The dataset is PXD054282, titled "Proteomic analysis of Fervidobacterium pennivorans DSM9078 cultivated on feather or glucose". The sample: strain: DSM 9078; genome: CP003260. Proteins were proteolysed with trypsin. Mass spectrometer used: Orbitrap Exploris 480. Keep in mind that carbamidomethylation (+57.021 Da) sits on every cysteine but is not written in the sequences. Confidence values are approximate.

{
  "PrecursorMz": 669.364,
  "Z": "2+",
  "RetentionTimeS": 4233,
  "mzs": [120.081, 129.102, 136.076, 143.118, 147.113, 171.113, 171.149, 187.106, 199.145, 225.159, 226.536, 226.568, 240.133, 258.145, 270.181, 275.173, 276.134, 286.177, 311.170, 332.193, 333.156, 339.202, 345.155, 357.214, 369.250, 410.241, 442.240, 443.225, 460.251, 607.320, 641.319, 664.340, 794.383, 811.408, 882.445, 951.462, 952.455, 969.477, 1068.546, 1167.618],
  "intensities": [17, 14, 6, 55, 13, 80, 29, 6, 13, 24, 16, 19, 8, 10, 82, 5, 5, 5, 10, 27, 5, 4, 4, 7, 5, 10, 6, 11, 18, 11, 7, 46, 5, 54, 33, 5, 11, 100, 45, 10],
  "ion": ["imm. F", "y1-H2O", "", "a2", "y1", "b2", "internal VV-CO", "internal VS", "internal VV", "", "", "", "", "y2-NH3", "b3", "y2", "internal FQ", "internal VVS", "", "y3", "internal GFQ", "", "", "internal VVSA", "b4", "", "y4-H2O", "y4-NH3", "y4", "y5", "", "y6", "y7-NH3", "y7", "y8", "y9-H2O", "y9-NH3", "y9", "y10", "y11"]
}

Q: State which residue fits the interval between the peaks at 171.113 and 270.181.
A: Here the gap is 99.068, a match for valine (V) with its residue mass of 99.068.

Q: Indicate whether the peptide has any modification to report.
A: No modifications to list.

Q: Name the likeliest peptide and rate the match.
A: GIVVSAFGFQGQK
Reliability: confident

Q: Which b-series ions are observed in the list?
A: b2, b3 and b4.

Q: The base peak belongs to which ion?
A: The peak at m/z 969.477 belongs to y9, i.e. the last 9 residues (SAFGFQGQK), charge 1+.